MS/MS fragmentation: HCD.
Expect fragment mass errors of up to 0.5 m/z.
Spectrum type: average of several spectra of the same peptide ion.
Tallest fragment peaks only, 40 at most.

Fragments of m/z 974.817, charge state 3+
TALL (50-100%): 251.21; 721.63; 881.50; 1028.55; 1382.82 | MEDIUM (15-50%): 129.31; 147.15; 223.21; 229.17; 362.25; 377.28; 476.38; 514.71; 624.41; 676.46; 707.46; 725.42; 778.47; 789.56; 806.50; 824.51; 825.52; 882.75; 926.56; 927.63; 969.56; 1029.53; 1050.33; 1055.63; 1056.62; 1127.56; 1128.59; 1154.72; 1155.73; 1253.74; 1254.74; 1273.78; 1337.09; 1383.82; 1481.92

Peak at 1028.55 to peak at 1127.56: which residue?
For a gap of 99.01, the match is valine (V), with residue mass 99.07.

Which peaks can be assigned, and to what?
{"y1": 147.15, "a2": 223.21, "b2": 251.21, "b3-H2O": 362.25, "y3": 377.28, "y4": 476.38, "b9^2+": 514.71, "b5": 624.41, "y6": 676.46, "b6-H2O": 707.46, "b13^2+": 721.63, "b6": 725.42, "y7": 789.56, "b7-H2O": 806.50, "b7": 824.51, "b7 13C": 825.52, "b8": 881.50, "y8": 926.56, "y8 13C": 927.63, "b9": 1028.55, "b9 13C": 1029.53, "y19^2+": 1050.33, "y9": 1055.63, "y9 13C": 1056.62, "b10": 1127.56, "b10 13C": 1128.59, "y10": 1154.72, "y10 13C": 1155.73, "y11": 1253.74, "y11 13C": 1254.74, "b23^2+": 1273.78, "y24^2+": 1337.09, "y12": 1382.82, "y12 13C": 1383.82, "y13": 1481.92}

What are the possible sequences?
HLEDETVGFVENAVEVVEHLAEVTEK
Reliability: 99%

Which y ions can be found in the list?
y1, y3, y4, y6, y7, y8, y9, y10, y11, y12, y13, y19 and y24.